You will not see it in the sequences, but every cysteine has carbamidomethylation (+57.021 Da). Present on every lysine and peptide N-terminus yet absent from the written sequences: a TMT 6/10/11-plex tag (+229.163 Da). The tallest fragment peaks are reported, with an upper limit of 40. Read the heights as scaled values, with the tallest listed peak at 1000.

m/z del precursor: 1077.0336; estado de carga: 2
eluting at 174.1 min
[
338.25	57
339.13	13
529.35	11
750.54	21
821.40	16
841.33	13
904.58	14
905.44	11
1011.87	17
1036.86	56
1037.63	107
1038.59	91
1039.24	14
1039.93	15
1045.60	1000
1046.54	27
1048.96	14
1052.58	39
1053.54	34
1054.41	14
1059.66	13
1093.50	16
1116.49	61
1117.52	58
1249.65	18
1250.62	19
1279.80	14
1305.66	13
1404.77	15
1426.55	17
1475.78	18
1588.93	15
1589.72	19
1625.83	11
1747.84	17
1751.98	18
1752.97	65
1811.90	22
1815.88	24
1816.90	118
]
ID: IGENM(ox)NPDGMVALLDYR, probability 0.75
Precursor neutral mass: 2152.053 Da
What each peak is:
338.25  y2
750.54  y6
1037.63  y9
529.35  b3
1116.49  b8
1815.88  b15

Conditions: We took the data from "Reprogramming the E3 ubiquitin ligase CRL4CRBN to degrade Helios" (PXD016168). The sample originates from Homo sapiens. Sample conditions: run type: fraction series; strain: Jurkat; material: cells; health: T-cell acute lymphoblastic leukemia cell line; time: 4 hours; tmt channels: vehicle (DMSO) x3, ALV1 1 µM, ALV2 1 µM; fraction: 24. Protease used: trypsin. Acquisition details: instrument Orbitrap Fusion Lumos, fragmentation CID. Expect fragment mass errors of up to 0.5 m/z.